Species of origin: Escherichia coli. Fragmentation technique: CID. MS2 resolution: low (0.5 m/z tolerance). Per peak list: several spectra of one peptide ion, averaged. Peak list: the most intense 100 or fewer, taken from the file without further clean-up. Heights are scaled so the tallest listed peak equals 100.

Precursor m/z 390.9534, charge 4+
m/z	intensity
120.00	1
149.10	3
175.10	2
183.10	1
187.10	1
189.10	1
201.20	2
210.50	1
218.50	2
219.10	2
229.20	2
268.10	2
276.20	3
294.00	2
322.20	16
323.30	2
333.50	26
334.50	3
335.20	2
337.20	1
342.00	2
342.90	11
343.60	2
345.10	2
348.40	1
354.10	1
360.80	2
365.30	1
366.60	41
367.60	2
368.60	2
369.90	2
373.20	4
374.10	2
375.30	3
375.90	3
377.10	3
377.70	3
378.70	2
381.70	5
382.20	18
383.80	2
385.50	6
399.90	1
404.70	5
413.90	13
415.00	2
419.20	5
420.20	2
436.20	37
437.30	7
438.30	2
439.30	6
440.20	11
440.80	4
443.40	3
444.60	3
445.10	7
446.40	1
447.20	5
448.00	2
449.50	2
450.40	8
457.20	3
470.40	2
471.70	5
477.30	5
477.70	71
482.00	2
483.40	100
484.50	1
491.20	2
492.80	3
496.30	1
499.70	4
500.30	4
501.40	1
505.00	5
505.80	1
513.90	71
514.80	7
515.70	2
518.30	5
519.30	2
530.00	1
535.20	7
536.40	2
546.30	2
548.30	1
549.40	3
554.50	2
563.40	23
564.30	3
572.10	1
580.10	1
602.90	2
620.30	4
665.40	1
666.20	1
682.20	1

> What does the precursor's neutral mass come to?
First m/z − 1.00728, then × 4: 1559.784 Da.

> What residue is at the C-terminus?
R (arginine).

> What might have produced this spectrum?
IDKEGQHAFVNFR
Assignment confidence: almost certain, 99%
Alternative assignments: none

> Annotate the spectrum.
175.10 -> y1+ | 322.20 -> y2+ | 436.20 -> y3+ | 535.20 -> y4+ | 483.40 -> y12+++ | 229.20 -> b2+ | 440.20 -> b8++ | 513.90 -> b9++ | 342.90 -> b9+++ | 563.40 -> b10++ | 413.90 -> b11+++ | 437.30 -> y3+ M+1

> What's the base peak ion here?
Assignment for m/z 483.40: y12+++, i.e. the last 12 residues (DKEGQHAFVNFR), charge 3+.

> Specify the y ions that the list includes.
y1, y2, y3, y4 and y12.